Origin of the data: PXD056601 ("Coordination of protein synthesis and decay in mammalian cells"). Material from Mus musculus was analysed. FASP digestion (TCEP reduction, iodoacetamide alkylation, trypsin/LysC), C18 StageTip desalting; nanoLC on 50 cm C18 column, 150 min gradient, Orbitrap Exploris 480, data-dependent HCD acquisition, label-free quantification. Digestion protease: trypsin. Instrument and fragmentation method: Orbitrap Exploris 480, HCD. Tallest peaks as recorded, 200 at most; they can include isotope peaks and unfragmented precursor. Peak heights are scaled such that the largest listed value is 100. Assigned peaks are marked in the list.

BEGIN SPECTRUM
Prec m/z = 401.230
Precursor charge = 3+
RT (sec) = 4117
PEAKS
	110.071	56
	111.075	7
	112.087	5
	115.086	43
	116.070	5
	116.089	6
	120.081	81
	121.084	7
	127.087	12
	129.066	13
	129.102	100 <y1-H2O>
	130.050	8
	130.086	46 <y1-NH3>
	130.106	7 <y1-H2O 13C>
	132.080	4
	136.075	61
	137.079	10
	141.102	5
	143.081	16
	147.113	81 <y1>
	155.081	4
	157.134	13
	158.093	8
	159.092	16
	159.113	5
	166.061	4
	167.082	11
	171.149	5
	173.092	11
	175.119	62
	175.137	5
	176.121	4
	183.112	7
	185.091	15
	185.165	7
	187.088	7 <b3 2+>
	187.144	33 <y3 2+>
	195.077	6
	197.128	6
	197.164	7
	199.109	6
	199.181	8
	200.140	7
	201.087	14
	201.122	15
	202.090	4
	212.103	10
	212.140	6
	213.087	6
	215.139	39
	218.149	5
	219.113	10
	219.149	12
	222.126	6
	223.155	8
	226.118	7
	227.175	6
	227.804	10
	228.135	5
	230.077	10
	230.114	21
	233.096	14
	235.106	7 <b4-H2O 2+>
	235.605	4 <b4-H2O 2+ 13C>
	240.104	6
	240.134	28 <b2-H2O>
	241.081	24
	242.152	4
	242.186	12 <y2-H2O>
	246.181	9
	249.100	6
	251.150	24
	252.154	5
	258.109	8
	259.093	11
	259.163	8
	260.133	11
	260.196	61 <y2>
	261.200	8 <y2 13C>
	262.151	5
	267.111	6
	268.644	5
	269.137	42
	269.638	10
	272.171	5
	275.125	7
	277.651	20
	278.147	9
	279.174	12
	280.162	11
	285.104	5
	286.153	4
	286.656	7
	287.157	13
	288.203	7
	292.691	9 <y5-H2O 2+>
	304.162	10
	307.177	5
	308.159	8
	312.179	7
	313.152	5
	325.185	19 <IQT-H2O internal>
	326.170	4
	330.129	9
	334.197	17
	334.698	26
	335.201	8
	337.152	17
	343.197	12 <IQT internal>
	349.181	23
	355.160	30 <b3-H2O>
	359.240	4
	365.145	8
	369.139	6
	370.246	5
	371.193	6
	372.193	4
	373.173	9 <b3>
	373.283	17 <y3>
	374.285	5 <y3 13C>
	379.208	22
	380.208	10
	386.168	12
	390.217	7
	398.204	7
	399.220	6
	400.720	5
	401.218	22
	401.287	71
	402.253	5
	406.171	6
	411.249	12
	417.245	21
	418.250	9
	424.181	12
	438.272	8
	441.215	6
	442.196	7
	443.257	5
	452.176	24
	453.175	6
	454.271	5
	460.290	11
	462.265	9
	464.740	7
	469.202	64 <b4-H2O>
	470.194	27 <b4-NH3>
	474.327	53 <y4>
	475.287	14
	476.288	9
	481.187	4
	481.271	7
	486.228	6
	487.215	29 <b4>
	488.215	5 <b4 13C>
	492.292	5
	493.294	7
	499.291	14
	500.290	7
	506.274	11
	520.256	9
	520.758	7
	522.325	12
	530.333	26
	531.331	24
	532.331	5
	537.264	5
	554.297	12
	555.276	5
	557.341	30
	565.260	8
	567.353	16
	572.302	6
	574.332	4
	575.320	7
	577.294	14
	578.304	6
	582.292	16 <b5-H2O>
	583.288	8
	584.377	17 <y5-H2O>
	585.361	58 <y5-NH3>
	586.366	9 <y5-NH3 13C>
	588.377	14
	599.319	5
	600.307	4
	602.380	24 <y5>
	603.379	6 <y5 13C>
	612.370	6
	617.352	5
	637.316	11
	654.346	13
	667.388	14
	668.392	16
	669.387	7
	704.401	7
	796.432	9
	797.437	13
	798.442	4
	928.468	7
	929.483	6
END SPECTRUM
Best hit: EKDNIQTLLK
Confidence: 99%
Mods: none; Molecular formula: C52H92N14O18; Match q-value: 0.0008; Protein: Ankycorbin (Rai14, Q9EP71); Position in protein: 833-842; Residues whose order the peaks leave open: E1-D3
Another precursor seems to contribute: AAEMEHLLER/3 at m/z 400.20, with b2 = 143.08; y1 = 175.12; y2 = 304.16; y3 = 417.25; y4 = 530.33; y5 = 667.39; y6 = 796.43